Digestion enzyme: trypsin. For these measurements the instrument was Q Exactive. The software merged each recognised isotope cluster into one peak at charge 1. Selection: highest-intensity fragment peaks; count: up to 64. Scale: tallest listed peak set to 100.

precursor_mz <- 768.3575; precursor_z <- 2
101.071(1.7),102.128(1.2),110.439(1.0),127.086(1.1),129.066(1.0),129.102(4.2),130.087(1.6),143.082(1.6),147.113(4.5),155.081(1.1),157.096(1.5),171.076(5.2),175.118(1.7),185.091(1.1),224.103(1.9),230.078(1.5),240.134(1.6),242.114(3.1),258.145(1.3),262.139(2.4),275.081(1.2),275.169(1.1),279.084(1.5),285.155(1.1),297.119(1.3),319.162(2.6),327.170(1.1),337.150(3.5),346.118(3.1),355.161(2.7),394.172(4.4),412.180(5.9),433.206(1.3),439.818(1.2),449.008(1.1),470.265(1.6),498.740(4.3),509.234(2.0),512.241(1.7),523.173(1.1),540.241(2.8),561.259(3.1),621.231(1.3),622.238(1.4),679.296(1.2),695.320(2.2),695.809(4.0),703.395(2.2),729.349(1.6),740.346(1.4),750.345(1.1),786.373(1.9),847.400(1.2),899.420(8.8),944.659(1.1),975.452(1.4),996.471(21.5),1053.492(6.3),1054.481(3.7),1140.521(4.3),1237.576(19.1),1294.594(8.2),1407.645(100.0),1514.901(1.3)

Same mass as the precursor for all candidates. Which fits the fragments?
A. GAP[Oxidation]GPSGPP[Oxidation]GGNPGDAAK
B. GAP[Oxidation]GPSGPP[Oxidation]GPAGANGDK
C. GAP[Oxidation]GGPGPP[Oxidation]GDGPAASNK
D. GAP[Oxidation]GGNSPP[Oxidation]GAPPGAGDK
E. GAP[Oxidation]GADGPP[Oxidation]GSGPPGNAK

B, which is GAP[Oxidation]GPSGPP[Oxidation]GPAGANGDK. Ion matches (b and y): 15 for A, 20 for B, 6 for C, 8 for D and 6 for E.

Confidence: highly likely
What each peak is:
a2	101.071
int(GP-CO)	127.086
b2	129.066
y1-H2O	129.102
y1-NH3	130.087
int(P[Oxidation]G-CO)	143.082
y1	147.113
int(GP)	155.081
int(AP[Oxidation]-CO)	157.096
int(P[Oxidation]G)	171.076
int(AP[Oxidation])	185.091
b3-H2O	224.103
b3	242.114
y2	262.139
y3	319.162
int(P[Oxidation]GPS)	355.161
int(P[Oxidation]GPSG)	412.180
y4	433.206
y11^2	498.740
int(P[Oxidation]GPSGP)	509.234
a7	512.241
b7	540.241
y6	561.259
y16-H2O^2	695.320
y16-NH3^2	695.809
y8	729.349
b9	750.345
y9	786.373
y10	899.420
b12	975.452
y11	996.471
y12	1053.492
y13	1140.521
y14	1237.576
y15	1294.594
y16	1407.645